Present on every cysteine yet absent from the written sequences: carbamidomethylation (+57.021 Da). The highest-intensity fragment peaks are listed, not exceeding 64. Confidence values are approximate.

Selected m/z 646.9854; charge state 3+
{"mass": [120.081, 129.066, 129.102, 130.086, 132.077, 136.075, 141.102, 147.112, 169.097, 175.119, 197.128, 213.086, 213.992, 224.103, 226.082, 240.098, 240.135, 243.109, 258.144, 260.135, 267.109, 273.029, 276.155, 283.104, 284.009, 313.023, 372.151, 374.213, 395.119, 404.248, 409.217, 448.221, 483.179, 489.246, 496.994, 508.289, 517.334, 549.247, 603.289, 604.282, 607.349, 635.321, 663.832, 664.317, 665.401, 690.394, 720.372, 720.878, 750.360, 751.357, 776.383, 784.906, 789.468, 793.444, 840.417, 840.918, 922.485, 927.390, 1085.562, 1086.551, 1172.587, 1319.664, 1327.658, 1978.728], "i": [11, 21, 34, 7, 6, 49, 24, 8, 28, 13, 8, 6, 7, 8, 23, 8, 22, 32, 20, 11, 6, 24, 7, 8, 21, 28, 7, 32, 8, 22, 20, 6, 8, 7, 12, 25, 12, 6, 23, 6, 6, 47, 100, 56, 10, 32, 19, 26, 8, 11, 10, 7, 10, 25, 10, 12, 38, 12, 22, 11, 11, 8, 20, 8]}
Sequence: AGNQEIGPSYEEFLKEK
Assignment confidence: almost certain, 99%
Mods: none
Elemental formula: C86H131N21O30
Theoretical neutral mass: 1937.9371 Da
Error: -1.4 ppm
Bond coverage: 12 of 16
From protein: Centrosomal AT-AC splicing factor (CENATAC, Q86UT8)
Protein positions: 253-269
Taxon: Homo sapiens
Precursor neutral mass: 1937.934 Da
Residues the ladder does not order: A1-G2, Q4-E5, S9-Y10, E12-F13
Peak annotations:
  663.832 y11++
  136.075 imm. Y
  635.321 y10++
  922.485 y7
  129.102 y1-H2O
  243.109 b3
  720.878 y12++ isotope
  793.444 y6
  226.082 b3-NH3
  404.248 y3
  129.066 b2
  258.144 y2-H2O
  720.372 y12++
  517.334 y4
  840.918 y14-NH3++ isotope
  1172.587 y9
  120.081 imm. F
  840.417 y14-NH3++
  776.383 y13-NH3++
  147.112 y1
  483.179 b5-NH3
  276.155 y2
  130.086 y1-NH3
  372.151 internal NQE

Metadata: Taxon: Homo sapiens. Which fragmentation method? HCD.